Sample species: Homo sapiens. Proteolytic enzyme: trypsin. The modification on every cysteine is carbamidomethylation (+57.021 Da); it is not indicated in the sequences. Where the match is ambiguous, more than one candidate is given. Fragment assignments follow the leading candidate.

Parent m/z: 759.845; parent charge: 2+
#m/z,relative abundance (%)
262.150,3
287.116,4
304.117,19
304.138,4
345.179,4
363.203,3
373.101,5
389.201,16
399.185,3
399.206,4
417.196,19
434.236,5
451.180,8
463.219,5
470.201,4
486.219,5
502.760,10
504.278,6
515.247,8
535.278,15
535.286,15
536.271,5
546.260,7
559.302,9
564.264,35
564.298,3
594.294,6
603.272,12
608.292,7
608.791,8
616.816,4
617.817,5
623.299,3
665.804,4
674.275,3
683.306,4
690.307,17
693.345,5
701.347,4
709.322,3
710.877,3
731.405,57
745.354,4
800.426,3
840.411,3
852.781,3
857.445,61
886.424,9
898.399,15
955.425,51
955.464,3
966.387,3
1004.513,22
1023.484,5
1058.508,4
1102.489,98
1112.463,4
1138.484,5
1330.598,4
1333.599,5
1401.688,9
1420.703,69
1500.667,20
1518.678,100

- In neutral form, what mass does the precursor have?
  From (m/z − 1.00728) × 2 we get 1517.675 Da.

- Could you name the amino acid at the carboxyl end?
  Arginine (R)

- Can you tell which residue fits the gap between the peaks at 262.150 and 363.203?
  Peak-to-peak difference 101.053; matches threonine (T), residue mass 101.048.

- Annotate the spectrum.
  y2 (262.15), y3 (363.20), y4 (434.24), y5 (535.29), y7 (731.41), y8 (898.40), y9 (955.43), y10 (1102.49), y11^2+ (608.29), y12 (1330.60), y12^2+ (665.80), y13^2+ (709.32), b3 (304.12), b4 (417.20), b5 (564.26), y8-98 (800.43), y9-98 (857.45), y10-98 (1004.51), y10-98^2+ (502.76), y11-98^2+ (559.30), y12-98^2+ (616.82), b4-18 (399.19), b5-18 (546.26), b6-18 (603.27), b7-98 (690.31), b9-98 (886.42), b9-18 (966.39), b11-98 (1058.51), b11-18 (1138.48), a4 (389.20), a5 (536.27), prec (1518.68), int(SDIF) (463.22), y11^2+ isotope (608.79)

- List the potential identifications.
  TSDIFGS[Phospho]PVTATSR
Match confidence: 0.99

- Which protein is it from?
  Jupiter microtubule associated homolog 2 (JPT2, Q9H910), residues 91 to 104.